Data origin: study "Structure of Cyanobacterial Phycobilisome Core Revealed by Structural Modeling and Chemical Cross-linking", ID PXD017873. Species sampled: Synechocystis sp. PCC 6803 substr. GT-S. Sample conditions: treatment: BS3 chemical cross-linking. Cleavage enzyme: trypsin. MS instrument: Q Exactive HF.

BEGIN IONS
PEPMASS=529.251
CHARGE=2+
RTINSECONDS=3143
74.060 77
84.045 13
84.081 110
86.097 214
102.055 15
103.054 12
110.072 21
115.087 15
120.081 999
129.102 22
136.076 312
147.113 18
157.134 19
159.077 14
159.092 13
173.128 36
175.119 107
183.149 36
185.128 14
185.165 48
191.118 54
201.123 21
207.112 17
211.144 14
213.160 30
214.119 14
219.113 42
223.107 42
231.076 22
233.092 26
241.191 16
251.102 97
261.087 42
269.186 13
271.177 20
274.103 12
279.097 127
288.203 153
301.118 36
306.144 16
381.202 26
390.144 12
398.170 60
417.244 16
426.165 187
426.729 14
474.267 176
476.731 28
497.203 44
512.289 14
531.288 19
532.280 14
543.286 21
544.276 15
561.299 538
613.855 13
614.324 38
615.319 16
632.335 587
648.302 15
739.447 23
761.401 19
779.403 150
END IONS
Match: YAYEGADIR (almost certain)
PTMs: none
Chemical formula: C47H68N12O16
Calculated mass: 1056.4876 Da
Intensity explained: 22%
Cleavages seen: 5 of 8
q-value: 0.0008
Species: Synechocystis sp.
Order not shown by the fragments: Y1-Y3, A6-D7
Annotated peaks: 84.045 imm E-H2O | 86.097 imm L/I | 102.055 imm E | 136.076 imm Y | 175.119 y1 | 207.112 a2 | 271.177 y2-NH3 | 288.203 y2 | 398.170 b3 | 474.267 y4 | 531.288 y5